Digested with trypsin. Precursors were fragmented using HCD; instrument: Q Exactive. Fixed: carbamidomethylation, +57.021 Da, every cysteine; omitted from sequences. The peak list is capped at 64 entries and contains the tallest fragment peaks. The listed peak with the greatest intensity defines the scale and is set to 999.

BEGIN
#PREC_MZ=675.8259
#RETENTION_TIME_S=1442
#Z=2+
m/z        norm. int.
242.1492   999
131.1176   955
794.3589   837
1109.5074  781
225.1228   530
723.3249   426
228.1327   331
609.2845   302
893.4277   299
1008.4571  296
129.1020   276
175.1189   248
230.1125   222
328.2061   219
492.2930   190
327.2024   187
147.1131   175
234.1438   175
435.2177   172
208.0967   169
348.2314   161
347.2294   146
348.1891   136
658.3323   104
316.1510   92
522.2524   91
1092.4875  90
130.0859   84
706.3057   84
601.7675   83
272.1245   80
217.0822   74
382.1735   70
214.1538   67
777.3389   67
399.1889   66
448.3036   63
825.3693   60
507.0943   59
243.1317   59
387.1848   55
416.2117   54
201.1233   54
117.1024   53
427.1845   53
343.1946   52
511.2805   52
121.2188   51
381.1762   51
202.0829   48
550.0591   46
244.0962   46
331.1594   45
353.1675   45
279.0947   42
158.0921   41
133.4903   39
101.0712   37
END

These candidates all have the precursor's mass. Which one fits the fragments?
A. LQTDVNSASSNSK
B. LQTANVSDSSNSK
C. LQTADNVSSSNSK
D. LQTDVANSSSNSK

D
Match counts for b and y ions: 11 for A, 9 for B, 10 for C and 13 for D.

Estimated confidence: confident, 99%
Explained peaks:
* 101.0712 = Imm-Q
* 129.1020 = y(1)-H2O
* 130.0859 = y(1)-NH3
* 147.1131 = y(1)
* 202.0829 = internal-NS
* 214.1538 = a(2)
* 217.0822 = internal-TD
* 225.1228 = b(2)-NH3
* 230.1125 = internal-QT
* 234.1438 = y(2)
* 242.1492 = b(2)
* 316.1510 = internal-TDV
* 331.1594 = y(3)-NH3
* 343.1946 = b(3)
* 348.1891 = y(3)
* 353.1675 = y(7)-H2O^2+
* 387.1848 = internal-TDVA
* 435.2177 = y(4)
* 522.2524 = y(5)
* 609.2845 = y(6)
* 706.3057 = y(7)-NH3
* 723.3249 = y(7)
* 777.3389 = y(8)-NH3
* 794.3589 = y(8)
* 893.4277 = y(9)
* 1008.4571 = y(10)
* 1092.4875 = y(11)-NH3
* 1109.5074 = y(11)